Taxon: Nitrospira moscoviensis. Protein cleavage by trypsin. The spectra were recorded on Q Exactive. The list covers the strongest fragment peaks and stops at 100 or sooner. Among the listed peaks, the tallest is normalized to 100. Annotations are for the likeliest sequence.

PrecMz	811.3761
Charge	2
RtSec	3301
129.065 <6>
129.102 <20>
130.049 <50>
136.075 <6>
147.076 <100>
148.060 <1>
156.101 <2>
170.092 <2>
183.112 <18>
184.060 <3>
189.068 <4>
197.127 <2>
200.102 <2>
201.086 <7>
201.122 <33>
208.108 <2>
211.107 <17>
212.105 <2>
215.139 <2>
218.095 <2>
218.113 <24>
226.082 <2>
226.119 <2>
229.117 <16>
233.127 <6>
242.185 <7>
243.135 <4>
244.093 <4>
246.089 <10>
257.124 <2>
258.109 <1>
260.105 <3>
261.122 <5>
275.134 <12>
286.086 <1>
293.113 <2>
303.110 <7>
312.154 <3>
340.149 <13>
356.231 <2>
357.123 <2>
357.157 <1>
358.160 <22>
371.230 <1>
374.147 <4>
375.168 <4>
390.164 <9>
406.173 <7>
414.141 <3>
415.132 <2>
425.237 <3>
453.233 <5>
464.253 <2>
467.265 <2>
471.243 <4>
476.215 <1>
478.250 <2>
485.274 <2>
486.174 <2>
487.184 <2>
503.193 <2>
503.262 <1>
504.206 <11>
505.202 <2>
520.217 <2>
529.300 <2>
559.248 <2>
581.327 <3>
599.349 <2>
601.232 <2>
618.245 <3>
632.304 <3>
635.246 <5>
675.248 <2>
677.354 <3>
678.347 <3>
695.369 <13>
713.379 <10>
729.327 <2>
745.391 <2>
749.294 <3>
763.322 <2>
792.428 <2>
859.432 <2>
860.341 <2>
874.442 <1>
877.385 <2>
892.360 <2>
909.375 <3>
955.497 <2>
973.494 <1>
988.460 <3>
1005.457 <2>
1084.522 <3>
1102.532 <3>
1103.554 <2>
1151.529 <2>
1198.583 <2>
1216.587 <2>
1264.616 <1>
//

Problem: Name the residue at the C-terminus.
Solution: Glutamine, written Q.

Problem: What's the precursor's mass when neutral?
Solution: A neutral mass of 1620.738 Da follows from (m/z − 1.00728) × 2.

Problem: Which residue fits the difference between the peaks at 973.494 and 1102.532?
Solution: The separation is 129.038, consistent with glutamate (E) at residue mass 129.043.

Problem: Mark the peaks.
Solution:
mz,ion
129.065,y1-H2O
130.049,y1-NH3
136.075,immonium Y
147.076,y1
189.068,internal-MG
200.102,y2-H2O
201.086,y2-NH3
201.122,a2
211.107,b2-H2O
215.139,internal-EL-CO
218.095,internal-NM-CO
218.113,y2
226.082,internal-EN-H2O
229.117,b2
233.127,internal-PY-CO
242.185,internal-LK
243.135,internal-EL
244.093,internal-EN
246.089,internal-NM
257.124,y3-H2O
258.109,y3-NH3
260.105,internal-MGA
261.122,internal-PY
275.134,y3
293.113,internal-YE
303.110,internal-NMG
340.149,b3-H2O
358.160,b3
371.230,internal-ELK
374.147,internal-NMGA
390.164,internal-PYE
406.173,y4
453.233,b4-H2O
471.243,b4
478.250,b8-H2O++
503.193,y5-NH3
503.262,internal-KNPY
504.206,internal-NPYE
520.217,y5
581.327,b5-H2O
635.246,internal-PYENM
695.369,b6-H2O
713.379,b6
792.428,b7-H2O
909.375,y8
973.494,b8
1084.522,b9-H2O
1102.532,b9
1216.587,b10

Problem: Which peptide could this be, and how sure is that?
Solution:
1. EVELKNPYENMGAQ	99%

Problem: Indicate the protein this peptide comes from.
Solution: Chaperonin GroEL (groEL, A0A0K2G9S5), residues 58 to 71.

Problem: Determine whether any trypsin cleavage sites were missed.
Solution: Cleavage did not occur after K5; the total is 1.

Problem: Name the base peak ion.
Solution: mz=147.076; ion=y1; description=the last residue (Q), charge 1+

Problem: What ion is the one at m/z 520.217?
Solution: m/z 520.217 represents y5, namely the last 5 residues (NMGAQ), charge 1+.